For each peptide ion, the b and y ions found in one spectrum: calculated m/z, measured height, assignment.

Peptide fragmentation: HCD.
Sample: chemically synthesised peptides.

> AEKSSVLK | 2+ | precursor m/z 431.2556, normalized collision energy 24
147.113 77 y1
201.087 32 b2
260.197 16 y2
331.216 52 y6 2+
395.737 20 y7 2+
533.329 62 y5
602.314 26 b6
661.424 100 y6
715.398 29 b7
790.467 8 y7

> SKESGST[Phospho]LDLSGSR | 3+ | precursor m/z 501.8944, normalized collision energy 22
175.119 3 y1
203.606 3 y4 2+
216.134 6 b2
260.148 20 y5 2+
262.151 3 y2
317.661 3 y6 2+
319.172 39 y3
345.177 3 b3
374.203 3 y7 2+
406.204 100 y4
432.209 3 b4
489.230 4 b5
493.197 21 b9 2+
519.289 45 y5
536.737 2 y10 2+
549.739 5 b10 2+
576.262 11 b6
593.255 14 b11 2+
634.315 50 y6
747.400 4 y7
757.276 5 b7
985.387 32 b9

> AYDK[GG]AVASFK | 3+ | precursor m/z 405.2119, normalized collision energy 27
147.113 18 y1
226.629 2 y4 2+
235.108 18 b2
276.163 5 y5 2+
294.181 23 y2
296.640 3 b4 2+
332.158 2 b5 2+
350.135 7 b3
381.213 32 y3
432.751 8 y7 2+
452.250 100 y4
490.264 10 y8 2+
551.319 38 y5
571.796 6 y9 2+
592.273 9 b4
622.356 39 y6
663.310 23 b5
762.378 2 b6
864.494 1 y7
979.521 1 y8

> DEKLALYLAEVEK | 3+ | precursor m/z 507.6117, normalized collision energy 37
147.113 30 y1
245.077 4 b2
276.155 40 y2
373.172 10 b3
375.224 38 y3
486.256 37 b4
504.266 30 y4
557.293 50 b5
575.304 100 y5
670.377 46 b6
688.388 51 y6
833.440 13 b7
851.451 13 y7

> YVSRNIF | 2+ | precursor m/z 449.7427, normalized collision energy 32
166.086 13 y1
263.139 5 b2
506.272 4 b4
549.314 3 y4
620.315 20 b5
636.346 100 y5
733.399 3 b6
735.415 31 y6

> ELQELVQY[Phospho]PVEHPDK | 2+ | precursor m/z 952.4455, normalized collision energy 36
147.113 10 y1
243.134 30 b2
262.140 10 y2
359.193 87 y3
371.193 78 b3
496.251 52 y4
500.235 41 b4
613.319 16 b5
625.294 27 y5
821.415 100 y7
1064.445 37 y8
1192.503 16 y9
1291.572 53 y10
1404.656 18 y11
1533.698 7 y12

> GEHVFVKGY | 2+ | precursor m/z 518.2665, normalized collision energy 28
182.081 13 y1
187.071 3 b2
239.103 33 y2
324.130 54 b3
367.198 31 y3
399.219 4 b7 2+
423.199 34 b4
425.235 100 y7 2+
427.730 17 b8 2+
466.266 11 y4
489.756 4 y8 2+
570.267 25 b5
613.334 35 y5
669.336 38 b6
712.403 22 y6
797.430 5 b7
849.462 6 y7
854.452 3 b8

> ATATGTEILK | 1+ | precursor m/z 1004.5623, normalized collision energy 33
147.113 27 y1
173.092 21 b2
244.129 4 b3
260.197 44 y2
345.177 27 b4
373.281 60 y3
402.198 17 b5
502.324 56 y4
503.246 27 b6
603.371 33 y5
632.289 100 b7
660.393 54 y6
745.373 56 b8
761.440 54 y7
832.477 42 y8
858.457 15 b9
933.525 12 y9

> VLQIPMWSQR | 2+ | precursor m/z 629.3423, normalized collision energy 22
213.160 10 b2
341.218 61 b3
390.210 3 y3
402.695 6 y6 2+
454.302 28 b4
459.237 2 y7 2+
523.266 15 y8 2+
576.289 3 y4
579.808 3 y9 2+
707.329 2 y5
804.382 100 y6
868.475 1 b7
917.466 15 y7
1045.525 9 y8

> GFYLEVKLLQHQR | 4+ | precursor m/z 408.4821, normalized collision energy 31
175.119 50 y1
205.097 24 b2
220.622 8 y3 2+
303.178 32 y2
341.193 3 y5 2+
397.735 18 y6 2+
421.923 32 y10 3+
440.236 58 y3
461.783 71 y7 2+
476.277 13 y11 3+
511.317 71 y8 2+
568.295 66 y4
575.838 100 y9 2+
632.380 76 y10 2+
681.379 82 y5
794.463 79 y6
922.558 26 y7
1021.627 5 y8

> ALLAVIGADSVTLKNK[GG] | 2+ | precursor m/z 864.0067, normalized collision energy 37
185.128 71 b2
261.156 26 y1
298.213 100 b3
369.250 94 b4
375.199 26 y2
468.318 32 b5
503.294 61 y3
616.378 28 y4
717.425 24 y5
1018.553 11 y8
1146.611 46 y10
1259.695 27 y11

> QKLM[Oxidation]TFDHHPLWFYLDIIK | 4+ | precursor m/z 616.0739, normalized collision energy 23
147.113 14 y1
373.281 14 y3
382.731 19 y6 2+
455.564 19 b11 3+
456.265 24 y7 2+
488.308 24 y4
517.591 33 b12 3+
549.305 33 y8 2+
566.613 14 b13 3+
577.774 14 b9 2+
601.392 71 y5
654.374 24 y10 2+
682.843 48 b11 2+
764.455 100 y6
775.882 43 b12 2+
778.410 33 y18 3+
791.432 5 y12 2+
848.946 5 y13 2+
911.524 48 y7
1097.603 33 y8

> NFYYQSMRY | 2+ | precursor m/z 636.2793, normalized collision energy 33
182.081 4 y1
262.119 25 b2
338.182 5 y2
425.182 24 b3
469.223 4 y3
556.255 26 y4
684.313 47 y5
847.377 100 y6
1010.440 100 y7
1157.508 3 y8

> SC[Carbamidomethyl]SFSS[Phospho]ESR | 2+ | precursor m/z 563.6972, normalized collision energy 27
175.119 4 y1
248.070 74 b2
262.151 9 y2
335.102 20 b3
391.194 5 y3
396.650 2 y6 2+
440.166 2 y7 2+
482.170 3 b4
520.181 16 y8 2+
558.192 8 y4
645.224 16 y5
792.292 26 y6
879.324 100 y7